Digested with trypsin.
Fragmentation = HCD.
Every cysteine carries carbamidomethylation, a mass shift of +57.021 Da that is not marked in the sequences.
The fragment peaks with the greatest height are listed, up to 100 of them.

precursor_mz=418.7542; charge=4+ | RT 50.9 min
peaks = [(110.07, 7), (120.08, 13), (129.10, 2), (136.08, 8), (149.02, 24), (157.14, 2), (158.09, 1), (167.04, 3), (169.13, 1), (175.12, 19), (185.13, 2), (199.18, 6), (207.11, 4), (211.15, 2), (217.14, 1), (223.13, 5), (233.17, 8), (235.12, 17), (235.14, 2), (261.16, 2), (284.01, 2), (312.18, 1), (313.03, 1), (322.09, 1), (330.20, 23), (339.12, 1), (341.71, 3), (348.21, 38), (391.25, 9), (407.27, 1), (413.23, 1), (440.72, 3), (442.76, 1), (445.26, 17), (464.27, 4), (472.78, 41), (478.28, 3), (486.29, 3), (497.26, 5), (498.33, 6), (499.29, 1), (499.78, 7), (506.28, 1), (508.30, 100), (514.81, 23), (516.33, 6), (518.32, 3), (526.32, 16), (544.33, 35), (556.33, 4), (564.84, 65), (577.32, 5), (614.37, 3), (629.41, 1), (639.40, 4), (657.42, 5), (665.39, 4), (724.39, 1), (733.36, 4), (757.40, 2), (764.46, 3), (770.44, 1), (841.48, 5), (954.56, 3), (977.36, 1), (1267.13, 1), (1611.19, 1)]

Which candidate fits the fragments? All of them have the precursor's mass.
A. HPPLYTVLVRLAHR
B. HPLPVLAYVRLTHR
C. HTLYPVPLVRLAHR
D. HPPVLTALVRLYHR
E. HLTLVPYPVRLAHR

Choose B, HPLPVLAYVRLTHR.

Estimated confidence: 99%
Peaks accounted for:
m/z 175.12: y1 +R
m/z 312.18: y2 +H
m/z 413.23: y3 +T
m/z 207.11: y3^2+
m/z 526.32: y4 +L
m/z 341.71: y5^2+ +R
m/z 391.25: y6^2+ +V
m/z 261.16: y6^3+
m/z 472.78: y7^2+ +Y
m/z 508.30: y8^2+ +A
m/z 564.84: y9^2+ +L
m/z 614.37: y10^2+ +V
m/z 235.12: b2 +HP
m/z 348.21: b3 +L
m/z 445.26: b4 +P
m/z 223.13: b4^2+
m/z 544.33: b5 +V
m/z 657.42: b6 +L
m/z 158.09: y1-17
m/z 665.39: y5-17
m/z 764.46: y6-17
m/z 464.27: y7-17^2+
m/z 499.29: y8-18^2+
m/z 499.78: y8-17^2+
m/z 556.33: y9-17^2+
m/z 330.20: b3-18
m/z 639.40: b6-18
m/z 516.33: a5
m/z 157.14: int(LA-28)
m/z 185.13: int(LA)
m/z 211.15: int(PL)
m/z 407.27: int(PLPV)
m/z 110.07: imm. H
m/z 136.08: imm. Y